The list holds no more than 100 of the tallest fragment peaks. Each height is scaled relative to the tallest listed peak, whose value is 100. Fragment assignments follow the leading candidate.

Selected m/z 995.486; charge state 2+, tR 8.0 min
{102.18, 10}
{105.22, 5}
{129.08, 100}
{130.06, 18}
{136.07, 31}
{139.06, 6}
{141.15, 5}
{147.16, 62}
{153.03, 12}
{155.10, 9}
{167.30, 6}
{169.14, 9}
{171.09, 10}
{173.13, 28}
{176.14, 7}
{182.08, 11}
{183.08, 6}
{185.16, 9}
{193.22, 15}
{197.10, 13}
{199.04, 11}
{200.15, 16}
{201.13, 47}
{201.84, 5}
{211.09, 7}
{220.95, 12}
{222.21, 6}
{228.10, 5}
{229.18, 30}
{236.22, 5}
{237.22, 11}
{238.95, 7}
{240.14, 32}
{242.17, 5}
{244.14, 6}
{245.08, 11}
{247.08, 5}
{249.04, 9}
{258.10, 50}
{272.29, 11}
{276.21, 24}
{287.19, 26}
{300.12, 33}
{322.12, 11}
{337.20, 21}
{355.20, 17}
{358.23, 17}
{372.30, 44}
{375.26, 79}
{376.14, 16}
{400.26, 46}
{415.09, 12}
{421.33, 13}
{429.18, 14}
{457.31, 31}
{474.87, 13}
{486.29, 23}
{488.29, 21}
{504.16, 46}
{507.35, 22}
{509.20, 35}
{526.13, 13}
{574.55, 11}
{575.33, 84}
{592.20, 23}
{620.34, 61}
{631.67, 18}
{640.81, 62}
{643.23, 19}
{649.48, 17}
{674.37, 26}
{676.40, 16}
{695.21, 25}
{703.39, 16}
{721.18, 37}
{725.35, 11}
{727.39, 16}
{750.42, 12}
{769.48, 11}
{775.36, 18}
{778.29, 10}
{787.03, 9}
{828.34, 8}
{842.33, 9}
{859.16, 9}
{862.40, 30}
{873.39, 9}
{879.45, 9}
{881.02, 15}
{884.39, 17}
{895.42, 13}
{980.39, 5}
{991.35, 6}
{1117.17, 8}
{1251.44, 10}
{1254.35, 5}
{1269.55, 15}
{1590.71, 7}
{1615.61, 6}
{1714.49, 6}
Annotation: y1-H2O+ at 129.08 | Y immonium at 136.07 | y1+ at 147.16 | b2-H2O+ at 182.08 | b2+ at 200.15 | y2+ at 276.21 | b3+ at 287.19 | y3-NH3+ at 358.23 | a4+ at 372.30 | y3+ at 375.26 | y3+ isotope at 376.14 | b4+ at 400.26 | b5+ at 457.31 | y4-H2O+ at 486.29 | y4+ at 504.16 | b9++ at 507.35 | y5+ at 575.33 | b6+ at 620.34 | y6+ at 674.37 | b7-H2O+ at 703.39 | y7+ at 775.36 | y14-H2O++ at 787.03 | y8+ at 862.40 | b8+ at 884.39 | y11+ at 1269.55 | y14+ at 1590.71 | b15+ at 1615.61
Potential peptides:
1. KASIGYTYEDSTVAEVEK - 99%
Formula: C87H136N20O33 | Cleavages seen: 16 of 17 | Measured neutral mass: 1988.957 Da

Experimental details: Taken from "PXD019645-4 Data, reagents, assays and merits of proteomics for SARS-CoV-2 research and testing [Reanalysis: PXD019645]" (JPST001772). The digestion used trypsin. Measurements were performed with Orbitrap Fusion Lumos as the instrument. MS2 resolution: low (0.5 m/z tolerance).